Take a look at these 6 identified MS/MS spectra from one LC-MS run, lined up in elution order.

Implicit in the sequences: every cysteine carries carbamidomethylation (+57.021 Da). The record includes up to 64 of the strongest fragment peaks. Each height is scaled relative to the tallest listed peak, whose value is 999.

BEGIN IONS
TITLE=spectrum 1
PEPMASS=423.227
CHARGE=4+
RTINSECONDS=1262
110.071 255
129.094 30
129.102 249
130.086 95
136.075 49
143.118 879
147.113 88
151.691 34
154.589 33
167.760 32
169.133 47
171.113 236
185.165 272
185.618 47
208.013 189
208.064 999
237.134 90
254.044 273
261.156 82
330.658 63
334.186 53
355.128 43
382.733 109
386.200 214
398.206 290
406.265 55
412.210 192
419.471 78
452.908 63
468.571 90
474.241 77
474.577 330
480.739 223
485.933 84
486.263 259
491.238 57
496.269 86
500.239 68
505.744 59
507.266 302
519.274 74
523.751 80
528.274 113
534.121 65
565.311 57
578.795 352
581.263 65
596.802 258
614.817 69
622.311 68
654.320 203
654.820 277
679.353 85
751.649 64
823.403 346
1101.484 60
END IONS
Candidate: GLVLDHGARHPDM[Oxidation]KK (99%)
Chemical formula: C72H120N24O21S
Measured neutral mass: 1688.879 Da
Annotated peaks:
y1 147.113
y6²⁺ 386.200
y9²⁺ 528.274
y10²⁺ 596.802
y10³⁺ 398.206
y11²⁺ 654.320
y12³⁺ 474.241
y13³⁺ 507.266
b2 171.113
y1-H2O 129.102
y1-NH3 130.086
y9-H2O²⁺ 519.274
a2 143.118
imm H 110.071
y11²⁺ 13C 654.820

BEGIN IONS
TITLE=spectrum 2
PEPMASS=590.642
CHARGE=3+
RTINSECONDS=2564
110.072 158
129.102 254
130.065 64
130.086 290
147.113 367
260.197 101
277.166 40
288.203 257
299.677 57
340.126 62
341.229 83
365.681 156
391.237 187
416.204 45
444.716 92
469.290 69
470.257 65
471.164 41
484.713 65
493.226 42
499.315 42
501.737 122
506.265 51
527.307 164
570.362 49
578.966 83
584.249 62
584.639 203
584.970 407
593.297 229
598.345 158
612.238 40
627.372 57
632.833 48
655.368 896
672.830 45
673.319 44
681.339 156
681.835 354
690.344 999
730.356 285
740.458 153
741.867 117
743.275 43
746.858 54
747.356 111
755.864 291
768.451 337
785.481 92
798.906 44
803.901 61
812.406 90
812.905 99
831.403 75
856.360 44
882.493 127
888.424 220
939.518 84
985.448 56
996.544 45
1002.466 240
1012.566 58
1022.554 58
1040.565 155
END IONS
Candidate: RLAWAGLNGTHSDMLK (99%)
Chemical formula: C77H124N24O22S
Protein: Mitogen-activated protein kinase kinase kinase 19 (MAP3K19, Q56UN5)
Measured neutral mass: 1768.904 Da
Annotated peaks:
y1 147.113
y2 260.197
y3 391.237
y4 506.265
y5 593.297
y6 730.356
y6²⁺ 365.681
y7 831.403
y7²⁺ 416.204
y8 888.424
y8²⁺ 444.716
y9 1002.466
y9²⁺ 501.737
b3 341.229
b4 527.307
b5 598.345
b5²⁺ 299.677
b6 655.368
b7 768.451
b8 882.493
b9 939.518
b9²⁺ 470.257
b10 1040.565
b12²⁺ 632.833
b13²⁺ 690.344
b14²⁺ 755.864
b15²⁺ 812.406
y1-H2O 129.102
y1-NH3 130.086
y9-NH3 985.448
y9-NH3²⁺ 493.226
y14-H2O²⁺ 741.867
b10-H2O 1022.554
b13-H2O²⁺ 681.339
b13-NH3²⁺ 681.835
b14-H2O²⁺ 746.858
b14-NH3²⁺ 747.356
a4 499.315
a6 627.372
a7 740.458
a10 1012.566
p-H2O³⁺ 584.639
p-NH3³⁺ 584.970
int(HSD) 340.126
int(HSDM) 471.164
imm H 110.072
b15²⁺ 13C 812.905

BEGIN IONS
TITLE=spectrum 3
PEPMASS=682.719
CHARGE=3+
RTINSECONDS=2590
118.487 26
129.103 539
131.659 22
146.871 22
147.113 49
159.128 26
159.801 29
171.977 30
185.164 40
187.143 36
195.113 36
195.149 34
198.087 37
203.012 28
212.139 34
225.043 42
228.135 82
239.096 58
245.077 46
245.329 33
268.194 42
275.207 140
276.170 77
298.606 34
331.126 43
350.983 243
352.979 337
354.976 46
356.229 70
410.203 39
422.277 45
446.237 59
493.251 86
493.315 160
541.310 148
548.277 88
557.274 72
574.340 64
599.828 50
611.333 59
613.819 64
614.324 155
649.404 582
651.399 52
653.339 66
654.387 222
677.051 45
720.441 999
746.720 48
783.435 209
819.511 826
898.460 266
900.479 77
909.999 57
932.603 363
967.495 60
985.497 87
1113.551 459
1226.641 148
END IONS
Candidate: KVQGGALEDSQLVAGVAFKK isolated at M+1 (90%)
Chemical formula: C91H153N25O28
Protein: T-complex protein 1 subunit eta (CCT7, Q99832)
Measured neutral mass: 2045.135 Da (M+1 peak)
Annotated peaks:
y1 147.113
y2 275.207
y3 422.277
y4 493.315
y6 649.404
y7 720.441
y8 819.511
y9 932.603
y11²⁺ 574.340
b3 356.229
b6 541.310
b7 654.387
b8 783.435
b9 898.460
b10 985.497
b10²⁺ 493.251
b11 1113.551
b11²⁺ 557.274
b12 1226.641
b12²⁺ 613.819
y1-H2O 129.103
y18-H2O²⁺ 900.479
b10-H2O 967.495
b11-H2O²⁺ 548.277
int(VQ) 228.135
int(ED) 245.077
int(FK) 276.170
int(DSQ) 331.126
b12²⁺ 13C 614.324

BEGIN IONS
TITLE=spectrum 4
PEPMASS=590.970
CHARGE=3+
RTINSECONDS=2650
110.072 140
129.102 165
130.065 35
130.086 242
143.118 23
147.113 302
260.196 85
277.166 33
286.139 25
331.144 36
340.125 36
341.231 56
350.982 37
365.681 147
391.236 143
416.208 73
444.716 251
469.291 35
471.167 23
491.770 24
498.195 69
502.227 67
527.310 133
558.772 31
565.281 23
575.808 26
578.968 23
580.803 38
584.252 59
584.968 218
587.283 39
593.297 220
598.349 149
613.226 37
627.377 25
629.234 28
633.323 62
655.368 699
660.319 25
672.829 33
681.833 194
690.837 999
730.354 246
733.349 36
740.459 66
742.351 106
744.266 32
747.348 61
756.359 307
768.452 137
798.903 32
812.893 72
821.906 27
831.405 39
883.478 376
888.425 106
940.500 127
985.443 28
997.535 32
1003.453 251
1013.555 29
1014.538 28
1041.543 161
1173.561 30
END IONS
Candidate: RLAWAGLN[Deamidated]GTHSDMLK (99%)
Chemical formula: C77H123N23O23S
Protein: Mitogen-activated protein kinase kinase kinase 19 (MAP3K19, Q56UN5)
Measured neutral mass: 1769.888 Da
Annotated peaks:
y1 147.113
y2 260.196
y3 391.236
y5 593.297
y6 730.354
y6²⁺ 365.681
y7 831.405
y7²⁺ 416.208
y8 888.425
y8²⁺ 444.716
y9 1003.453
y9²⁺ 502.227
y10²⁺ 558.772
y11 1173.561
y11²⁺ 587.283
b3 341.231
b4 527.310
b5 598.349
b6 655.368
b7 768.452
b8 883.478
b9 940.500
b10 1041.543
b12²⁺ 633.323
b13²⁺ 690.837
b14²⁺ 756.359
b15²⁺ 812.893
y1-H2O 129.102
y1-NH3 130.086
y9-H2O 985.443
y14-H2O²⁺ 742.351
y15-H2O²⁺ 798.903
b11-H2O²⁺ 580.803
b13-H2O²⁺ 681.833
b14-H2O²⁺ 747.348
a6 627.377
a7 740.459
a10 1013.555
p-H2O³⁺ 584.968
int(GLN[Deamidated]) 286.139
int(HSD) 340.125
int(HSDM) 471.167
imm H 110.072

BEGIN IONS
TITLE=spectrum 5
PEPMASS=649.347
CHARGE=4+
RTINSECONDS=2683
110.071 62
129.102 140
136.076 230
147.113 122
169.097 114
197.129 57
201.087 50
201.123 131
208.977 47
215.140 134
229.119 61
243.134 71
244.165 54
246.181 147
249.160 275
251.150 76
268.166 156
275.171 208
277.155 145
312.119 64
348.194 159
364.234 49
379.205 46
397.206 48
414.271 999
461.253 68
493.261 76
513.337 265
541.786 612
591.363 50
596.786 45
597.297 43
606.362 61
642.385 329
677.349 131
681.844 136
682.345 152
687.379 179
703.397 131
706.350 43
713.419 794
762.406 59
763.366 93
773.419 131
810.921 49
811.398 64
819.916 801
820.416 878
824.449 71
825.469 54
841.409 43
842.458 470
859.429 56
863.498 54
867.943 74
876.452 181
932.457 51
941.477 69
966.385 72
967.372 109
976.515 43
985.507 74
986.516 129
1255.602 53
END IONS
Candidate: LYAVHQEGNKNVGLDIEAEVPAVK isolated at M+1 (90%)
Chemical formula: C115H185N31O37
Protein: T-complex protein 1 subunit theta (CCT8, P50990)
Measured neutral mass: 2593.359 Da (M+1 peak)
Annotated peaks:
y1 147.113
y2 246.181
y4 414.271
y5 513.337
y6 642.385
y7 713.419
y8 842.458
b2 277.155
b3 348.194
b7 841.409
b12²⁺ 677.349
b14²⁺ 762.406
b15²⁺ 819.916
b16²⁺ 876.452
b18²⁺ 976.515
y1-H2O 129.102
y8-H2O 824.449
b15-H2O²⁺ 810.921
b15-NH3²⁺ 811.398
b16-NH3²⁺ 867.943
b17-NH3²⁺ 932.457
a2 249.160
int(PA) 169.097
int(VP) 197.129
int(EA) 201.087
int(LD-CO) 201.123
int(IE-CO) 215.140
int(LD) 229.119
int(IE) 243.134
int(VPA) 268.166
int(AEVP) 397.206
imm H 110.071
imm Y 136.076
b15²⁺ 13C 820.416

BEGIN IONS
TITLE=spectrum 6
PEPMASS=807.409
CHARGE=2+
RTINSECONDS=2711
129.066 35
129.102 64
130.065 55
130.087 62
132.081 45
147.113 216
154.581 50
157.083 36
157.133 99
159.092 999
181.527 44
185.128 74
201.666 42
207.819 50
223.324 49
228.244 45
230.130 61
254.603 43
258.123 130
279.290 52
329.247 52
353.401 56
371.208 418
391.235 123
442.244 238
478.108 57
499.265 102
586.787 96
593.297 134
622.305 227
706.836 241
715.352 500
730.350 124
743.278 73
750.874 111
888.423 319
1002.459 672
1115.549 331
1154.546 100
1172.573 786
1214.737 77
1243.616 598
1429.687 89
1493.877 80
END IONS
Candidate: LAWAGLNGTHSDMLK (99%)
Chemical formula: C71H112N20O21S
Protein: Mitogen-activated protein kinase kinase kinase 19 (MAP3K19, Q56UN5)
Measured neutral mass: 1612.803 Da
Annotated peaks:
y1 147.113
y3 391.235
y5 593.297
y6 730.350
y8 888.423
y9 1002.459
y10 1115.549
y11 1172.573
y11²⁺ 586.787
y12 1243.616
y12²⁺ 622.305
y13 1429.687
y13²⁺ 715.352
y14²⁺ 750.874
b2 185.128
b3 371.208
b4 442.244
b5 499.265
y1-H2O 129.102
y1-NH3 130.087
y11-H2O 1154.546
y13-NH3²⁺ 706.836
a2 157.133
int(AG) 129.066
int(AW-CO) 230.130
int(AW) 258.123
imm W 159.092

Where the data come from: The sample material stems from Homo sapiens. Cleaved with trypsin. Fragmented by HCD.